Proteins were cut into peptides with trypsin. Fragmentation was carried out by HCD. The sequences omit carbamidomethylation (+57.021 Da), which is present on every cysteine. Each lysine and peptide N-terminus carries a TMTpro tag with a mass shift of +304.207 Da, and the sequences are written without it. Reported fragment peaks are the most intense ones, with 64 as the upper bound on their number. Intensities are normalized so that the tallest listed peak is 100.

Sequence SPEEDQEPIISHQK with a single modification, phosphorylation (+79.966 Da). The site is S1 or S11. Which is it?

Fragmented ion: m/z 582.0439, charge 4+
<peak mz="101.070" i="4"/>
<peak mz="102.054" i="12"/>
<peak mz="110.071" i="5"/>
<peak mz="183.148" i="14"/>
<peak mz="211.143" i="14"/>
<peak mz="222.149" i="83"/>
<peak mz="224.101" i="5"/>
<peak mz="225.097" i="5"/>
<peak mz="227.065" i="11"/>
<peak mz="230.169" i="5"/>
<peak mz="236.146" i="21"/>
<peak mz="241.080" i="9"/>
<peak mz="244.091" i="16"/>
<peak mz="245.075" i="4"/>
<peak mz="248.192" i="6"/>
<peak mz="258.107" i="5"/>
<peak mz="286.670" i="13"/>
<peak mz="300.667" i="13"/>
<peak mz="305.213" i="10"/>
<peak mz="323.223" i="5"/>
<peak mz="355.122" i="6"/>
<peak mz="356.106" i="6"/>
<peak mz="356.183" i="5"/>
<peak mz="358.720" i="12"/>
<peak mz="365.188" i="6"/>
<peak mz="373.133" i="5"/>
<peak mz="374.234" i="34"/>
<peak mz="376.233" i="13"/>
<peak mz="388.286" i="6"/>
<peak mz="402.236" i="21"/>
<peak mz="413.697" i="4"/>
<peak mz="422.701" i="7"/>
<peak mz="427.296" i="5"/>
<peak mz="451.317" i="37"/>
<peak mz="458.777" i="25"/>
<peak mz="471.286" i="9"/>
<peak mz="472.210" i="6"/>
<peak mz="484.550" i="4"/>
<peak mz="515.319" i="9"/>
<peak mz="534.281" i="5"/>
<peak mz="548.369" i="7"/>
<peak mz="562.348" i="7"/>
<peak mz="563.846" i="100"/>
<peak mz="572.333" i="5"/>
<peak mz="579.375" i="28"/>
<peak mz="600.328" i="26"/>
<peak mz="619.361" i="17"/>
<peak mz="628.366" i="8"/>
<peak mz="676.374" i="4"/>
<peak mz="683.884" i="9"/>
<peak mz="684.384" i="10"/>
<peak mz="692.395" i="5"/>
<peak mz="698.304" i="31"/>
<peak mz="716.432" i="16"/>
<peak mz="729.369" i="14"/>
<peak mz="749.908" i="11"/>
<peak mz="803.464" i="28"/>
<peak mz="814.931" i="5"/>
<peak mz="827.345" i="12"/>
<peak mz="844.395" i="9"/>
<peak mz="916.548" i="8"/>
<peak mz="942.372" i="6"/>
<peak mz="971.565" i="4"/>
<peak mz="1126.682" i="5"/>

The site turns out to be S1: S[+79.9663]PEEDQEPIISHQK. The evidence from y7++ at 563.846, b3 at 698.304 and y4 at 803.464 fits S1 and not S11.

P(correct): 0.99
Assignments: Q immonium at 101.070; E immonium at 102.054; H immonium at 110.071; int PI-CO at 183.148; int PI at 211.143; int SH at 225.097; int ED-H2O at 227.065; int DQ at 244.091; int ED at 245.075; int QE at 258.107; cleaved tag at 305.213; int EDQ-H2O at 355.122; y3++ at 358.720; int EDQ at 373.133; y7+++ at 376.233; y4++ at 402.236; y1 at 451.317; y5++ at 458.777; b2-H3PO4 at 471.286; b1 at 472.210; y6++ at 515.319; y2-NH3 at 562.348; y7++ at 563.846; y2 at 579.375; b3-H3PO4 at 600.328; y8-H2O++ at 619.361; y8++ at 628.366; int PIISHQ at 676.374; y9-NH3++ at 683.884; y9-NH3++ isotope at 684.384; y9++ at 692.395; b3 at 698.304; y3 at 716.432; b4-H3PO4 at 729.369; y10++ at 749.908; y4 at 803.464; b4 at 827.345; b5-H3PO4 at 844.395; y5 at 916.548; b5 at 942.372; y7 at 1126.682